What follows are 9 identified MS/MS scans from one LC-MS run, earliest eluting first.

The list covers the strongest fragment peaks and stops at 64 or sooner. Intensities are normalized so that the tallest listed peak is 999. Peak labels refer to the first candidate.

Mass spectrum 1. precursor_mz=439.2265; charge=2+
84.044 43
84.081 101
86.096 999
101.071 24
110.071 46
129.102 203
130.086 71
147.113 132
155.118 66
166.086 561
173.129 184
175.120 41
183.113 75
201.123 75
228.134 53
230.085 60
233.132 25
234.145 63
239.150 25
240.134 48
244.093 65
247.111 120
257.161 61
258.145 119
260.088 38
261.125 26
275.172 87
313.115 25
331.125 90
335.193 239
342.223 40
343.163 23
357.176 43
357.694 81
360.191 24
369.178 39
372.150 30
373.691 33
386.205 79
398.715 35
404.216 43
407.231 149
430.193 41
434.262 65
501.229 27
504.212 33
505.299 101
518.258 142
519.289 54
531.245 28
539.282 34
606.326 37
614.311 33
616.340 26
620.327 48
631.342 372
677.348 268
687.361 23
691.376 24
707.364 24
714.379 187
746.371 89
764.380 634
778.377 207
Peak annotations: y1 +K (147.113), y2 +Q (275.172), y3 +E (404.216), y4 +N (518.258), y5 +L (631.342), y6 +M(ox) (778.377), b2 +VM(ox) (247.111), y1-H2O (129.102), y1-NH3 (130.086), y2-H2O (257.161), y2-NH3 (258.145), y3-H2O (386.205), y4-NH3 (501.229), y5-NH3 (614.311), y6-CH4SO (714.379), b2-CH4SO (183.113), b5-CH4SO (539.282), prec-CH4SO^2+ (407.231), int LNE (357.176), int NEQ (372.150), int M(ox)LNE (504.212), Imm-E-H2O (84.044), Imm-K-NH3 (84.081), Imm-L/I (86.096), Imm-Q (101.071)
Potential peptides:
1) VM(ox)LNEQK, 99%
Another precursor seems to contribute: ISGDAVTSK, charge 2, m/z 439.24; its peaks: b2 (201.123), y2 (234.145), y3 (335.193), y4 (434.262), y5 (505.299), y6 (620.327), y7 (677.348), y8 (764.380)

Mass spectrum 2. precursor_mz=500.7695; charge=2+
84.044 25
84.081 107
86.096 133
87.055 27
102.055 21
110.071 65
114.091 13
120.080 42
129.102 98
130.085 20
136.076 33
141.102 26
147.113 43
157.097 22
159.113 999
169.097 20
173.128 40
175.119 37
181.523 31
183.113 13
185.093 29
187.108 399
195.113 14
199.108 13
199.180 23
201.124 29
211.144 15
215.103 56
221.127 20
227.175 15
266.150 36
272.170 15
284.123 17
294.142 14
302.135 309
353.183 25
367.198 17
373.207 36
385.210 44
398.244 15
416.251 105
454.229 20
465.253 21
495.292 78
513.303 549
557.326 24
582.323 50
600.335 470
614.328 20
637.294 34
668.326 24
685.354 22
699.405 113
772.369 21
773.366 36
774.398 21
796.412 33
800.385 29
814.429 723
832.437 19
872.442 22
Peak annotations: y1 +K (147.113), y4 +PAT (416.251), y5 +P (513.303), y6 +S (600.335), y7 +V (699.405), y8 +D (814.429), b2 +SV (187.108), b3 +D (302.135), y1-H2O (129.102), y1-NH3 (130.085), y4-H2O (398.244), y5-H2O (495.292), y6-H2O (582.323), b2-H2O (169.097), b3-H2O (284.123), a2 (159.113), int SP-CO (157.097), int SP (185.093), int PP (195.113), int VD (215.103), int PPA (266.150), int SPPA (353.183), int PPAT (367.198), Imm-K-NH3 (84.081)
Potential peptides:
1) SVDVSPPATK, 99%

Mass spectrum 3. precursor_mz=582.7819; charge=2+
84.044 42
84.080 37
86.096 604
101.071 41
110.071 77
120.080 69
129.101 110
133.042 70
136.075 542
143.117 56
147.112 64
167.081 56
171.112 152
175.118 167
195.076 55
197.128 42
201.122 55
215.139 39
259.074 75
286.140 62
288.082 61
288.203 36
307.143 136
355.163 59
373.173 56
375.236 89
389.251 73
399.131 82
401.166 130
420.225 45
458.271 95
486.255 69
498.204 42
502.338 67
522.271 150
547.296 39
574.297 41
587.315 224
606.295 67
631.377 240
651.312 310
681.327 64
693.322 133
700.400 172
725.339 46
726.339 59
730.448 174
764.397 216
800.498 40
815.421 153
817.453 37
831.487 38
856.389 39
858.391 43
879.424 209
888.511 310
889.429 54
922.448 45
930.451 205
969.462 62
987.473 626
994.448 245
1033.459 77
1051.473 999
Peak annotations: y1 +R (175.118), y2 +I (288.203), y3 +S (375.236), y4 +M(ox) (522.271), y5 +E (651.312), y6 +L (764.397), y7 +D (879.424), y8 +D (994.448), y9 +G (1051.473), b2 +IG (171.112), b3 +D (286.140), b4 +D (401.166), y4-CH4SO (458.271), y5-CH4SO (587.315), y6-CH4SO (700.400), y7-CH4SO (815.421), y8-CH4SO (930.451), y9-CH4SO (987.473), y9-H2O (1033.459), a2 (143.117), a4 (373.173), int SI (201.122), int GDD (288.082), Imm-E-H2O (84.044), Imm-L/I (86.096)
Potential peptides:
1) IGDDLEM(ox)SIR, 99%

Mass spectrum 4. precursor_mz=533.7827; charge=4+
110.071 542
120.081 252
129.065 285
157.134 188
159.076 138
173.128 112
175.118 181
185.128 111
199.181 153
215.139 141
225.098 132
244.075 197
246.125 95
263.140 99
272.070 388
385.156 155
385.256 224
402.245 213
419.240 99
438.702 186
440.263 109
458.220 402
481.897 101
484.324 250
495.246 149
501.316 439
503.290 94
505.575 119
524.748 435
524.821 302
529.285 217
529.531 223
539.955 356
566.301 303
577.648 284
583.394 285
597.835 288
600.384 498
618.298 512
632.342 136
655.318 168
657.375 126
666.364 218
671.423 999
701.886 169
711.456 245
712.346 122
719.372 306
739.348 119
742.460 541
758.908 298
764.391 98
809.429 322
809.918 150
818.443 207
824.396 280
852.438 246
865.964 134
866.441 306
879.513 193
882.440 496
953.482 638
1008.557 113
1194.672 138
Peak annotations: y1 +R (175.118), y3 +QV (402.245), y4 +V (501.316), y5 +V (600.384), y6 +A (671.423), y7 +A (742.460), y8 +H (879.513), y8^2+ (440.263), y9 +E (1008.557), y11 +SV (1194.672), y11^2+ (597.835), y12^2+ +H (666.364), y13^2+ +A (701.886), y14^2+ +N (758.908), y15^2+ +T (809.429), y15^3+ (539.955), y16^2+ +L (865.964), y16^3+ (577.648), b2-NH3 (272.070), b3-NH3 (385.156), b6-H2O (712.346), b11-H2O^2+ (618.298), prec-H2O^4+ (529.285), prec-NH3^4+ (529.531), int LT (215.139), int HS (225.098), Imm-H (110.071)
Potential peptides:
1) QC(cam)LLTNAHSVEHAAVVQVR, 99%

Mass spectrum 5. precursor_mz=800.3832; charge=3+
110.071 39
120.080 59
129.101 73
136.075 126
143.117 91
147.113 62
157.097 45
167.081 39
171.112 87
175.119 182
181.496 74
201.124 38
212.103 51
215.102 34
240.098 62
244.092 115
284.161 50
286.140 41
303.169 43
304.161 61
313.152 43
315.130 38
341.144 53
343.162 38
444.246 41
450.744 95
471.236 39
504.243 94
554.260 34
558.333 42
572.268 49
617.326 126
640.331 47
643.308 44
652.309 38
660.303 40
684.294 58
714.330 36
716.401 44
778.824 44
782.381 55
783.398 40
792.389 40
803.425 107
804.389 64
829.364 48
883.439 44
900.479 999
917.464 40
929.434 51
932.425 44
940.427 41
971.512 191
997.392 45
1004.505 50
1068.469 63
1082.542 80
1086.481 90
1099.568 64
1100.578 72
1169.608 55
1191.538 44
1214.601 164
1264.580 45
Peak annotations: y1 +R (175.119), y2 +E (304.161), y4 +AE (504.243), y5 +L (617.326), y6 +V (716.401), y7 +S (803.425), y8 +P (900.479), y8^2+ (450.744), y9 +A (971.512), y10 +Q (1099.568), y11 +D (1214.601), b2 +AV (171.112), b3 +D (286.140), b6 +QGT (572.268), b7 +A (643.308), b8 +A (714.330), b9 +D (829.364), b11 +EQ (1086.481), y8-NH3 (883.439), y10-NH3 (1082.542), b6-H2O (554.260), b11-H2O (1068.469), a2 (143.117), int VD (215.102), int DQ (244.092), int PSV (284.161), int DQA (315.130), int VDQ (343.162), y10 isotope (1100.578)
Potential peptides:
1) AVDQGTAADEQVDQAPSVLAEER, 99%

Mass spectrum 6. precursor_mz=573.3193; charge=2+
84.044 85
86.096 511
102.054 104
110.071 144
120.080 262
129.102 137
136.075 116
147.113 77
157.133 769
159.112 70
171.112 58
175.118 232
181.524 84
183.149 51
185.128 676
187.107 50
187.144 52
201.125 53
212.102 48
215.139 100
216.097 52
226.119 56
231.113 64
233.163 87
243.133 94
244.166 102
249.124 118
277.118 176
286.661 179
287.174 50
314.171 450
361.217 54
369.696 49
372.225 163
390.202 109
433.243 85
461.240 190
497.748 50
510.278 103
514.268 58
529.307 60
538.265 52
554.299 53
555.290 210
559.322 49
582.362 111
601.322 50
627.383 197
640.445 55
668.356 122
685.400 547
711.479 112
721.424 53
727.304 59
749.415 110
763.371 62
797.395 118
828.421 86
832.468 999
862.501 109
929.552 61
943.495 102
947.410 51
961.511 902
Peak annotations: y1 +R (175.118), y3 +SV (361.217), y5^2+ +PN (286.661), y6 +I (685.400), y7 +F (832.468), y8 +E (961.511), b2 +AL (185.128), b3 +E (314.171), b4 +F (461.240), y5-H2O (554.299), y5-NH3 (555.290), y8-H2O (943.495), a2 (157.133), a4 (433.243), int SV-CO (159.112), int SV (187.107), int PN (212.102), int LE-CO (215.139), int LE (243.133), int EF-CO (249.124), int EF (277.118), int LEF (390.202), Imm-E-H2O (84.044), Imm-L/I (86.096), Imm-E (102.054), Imm-F (120.080)
Potential peptides:
1) ALEFIPNSVR, 99%

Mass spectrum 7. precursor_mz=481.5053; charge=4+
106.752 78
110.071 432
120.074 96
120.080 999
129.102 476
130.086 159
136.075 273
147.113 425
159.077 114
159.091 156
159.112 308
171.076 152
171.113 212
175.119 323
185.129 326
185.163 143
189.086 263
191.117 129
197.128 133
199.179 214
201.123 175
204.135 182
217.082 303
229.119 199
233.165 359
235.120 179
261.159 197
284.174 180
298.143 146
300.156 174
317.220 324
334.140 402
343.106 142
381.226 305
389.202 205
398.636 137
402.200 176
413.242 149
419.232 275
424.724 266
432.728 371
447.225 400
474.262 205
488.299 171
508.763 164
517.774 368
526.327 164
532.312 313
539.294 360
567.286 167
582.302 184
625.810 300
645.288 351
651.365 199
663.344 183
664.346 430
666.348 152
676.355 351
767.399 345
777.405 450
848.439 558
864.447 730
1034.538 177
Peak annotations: y1 +K (147.113), y2 +H (284.174), y3 +P (381.226), y3^2+ (191.117), y5 +AS (539.294), y6 +H (676.355), y7 +T (777.405), y7^2+ (389.202), y8 +A (848.439), y8^2+ (424.724), y9^2+ +V (474.262), y10 +S (1034.538), y10^2+ (517.774), y11^2+ +E (582.302), y12^2+ +S (625.810), b2 +LF (261.159), b4 +AD (447.225), y1-H2O (129.102), y1-NH3 (130.086), y10-H2O^2+ (508.763), a2 (233.165), a4 (419.232), int AS (159.077), int VA (171.113), int SE-CO (189.086), int LS (201.123), int SE (217.082), int DL (229.119), int PH (235.120), int ADL (300.156), int FAD (334.140), int ADLL (413.242), Imm-H (110.071), Imm-F (120.080)
Potential peptides:
1) LFADLLSESVATHASPHK, 99%

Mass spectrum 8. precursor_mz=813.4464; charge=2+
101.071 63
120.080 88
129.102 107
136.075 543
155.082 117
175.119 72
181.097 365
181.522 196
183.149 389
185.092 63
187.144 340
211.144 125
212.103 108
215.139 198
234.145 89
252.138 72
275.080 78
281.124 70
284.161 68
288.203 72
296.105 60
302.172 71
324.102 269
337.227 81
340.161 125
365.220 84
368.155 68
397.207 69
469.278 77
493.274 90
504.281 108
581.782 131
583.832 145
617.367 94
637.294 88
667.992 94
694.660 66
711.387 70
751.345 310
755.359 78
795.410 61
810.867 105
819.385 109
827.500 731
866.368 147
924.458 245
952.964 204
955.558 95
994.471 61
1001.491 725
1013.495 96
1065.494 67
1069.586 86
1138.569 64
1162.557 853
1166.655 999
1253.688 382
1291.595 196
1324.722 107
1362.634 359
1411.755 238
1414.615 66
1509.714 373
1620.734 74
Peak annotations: y1 +R (175.119), y2 +L (288.203), y4 +SE (504.281), y5 +L (617.367), y7 +PL (827.500), y8 +Q (955.558), y10 +PN (1166.655), y10^2+ (583.832), y11 +S (1253.688), y12 +A (1324.722), y13 +S (1411.755), b2 +TL (215.139), b3 +S (302.172), y8-H2O^2+ (469.278), b3-H2O (284.161), a2 (187.144), int PNQ (340.161), Imm-Q (101.071)
Potential peptides:
1) TLSASPNQPLLSELR, 99%
Another precursor seems to contribute: YC(cam)NPGPLQFAEPAKDYYYSR, charge 3, m/z 813.71; its peaks: b2 (324.102), y5 (751.345), y6 (866.368), y7 (994.471), y9 (1162.557), y10 (1291.595), y11 (1362.634)

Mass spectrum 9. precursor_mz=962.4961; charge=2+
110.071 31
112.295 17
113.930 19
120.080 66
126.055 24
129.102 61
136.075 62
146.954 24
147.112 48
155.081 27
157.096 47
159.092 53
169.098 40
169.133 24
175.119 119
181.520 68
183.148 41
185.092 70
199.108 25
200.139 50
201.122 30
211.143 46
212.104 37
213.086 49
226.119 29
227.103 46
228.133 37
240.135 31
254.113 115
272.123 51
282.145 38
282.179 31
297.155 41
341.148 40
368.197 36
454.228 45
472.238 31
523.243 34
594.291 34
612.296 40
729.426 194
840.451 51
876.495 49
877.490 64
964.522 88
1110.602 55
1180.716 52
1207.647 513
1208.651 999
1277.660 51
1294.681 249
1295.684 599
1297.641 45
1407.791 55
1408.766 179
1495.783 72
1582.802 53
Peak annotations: y1 +R (175.119), y7 (729.426), y8 +F (876.495), y10 +FS (1110.602), y11 +P (1207.647), y12 +S (1294.681), y12-NH3 (1277.660), b7-H2O (612.296), int SSP-H2O (254.113), int SSP (272.123), int PSSLS (472.238), Imm-F (120.080)
Potential peptides:
1) ASSPSSLSPFSFPSSVALR, 90%

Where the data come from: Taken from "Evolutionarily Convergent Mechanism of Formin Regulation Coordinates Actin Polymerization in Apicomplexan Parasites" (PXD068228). Sample: Toxoplasma gondii ME49. Sample details: strain: ME49; extract: in-gel tryptic digest. Digested with trypsin. The mass spectrometer used for acquisition was Orbitrap Eclipse.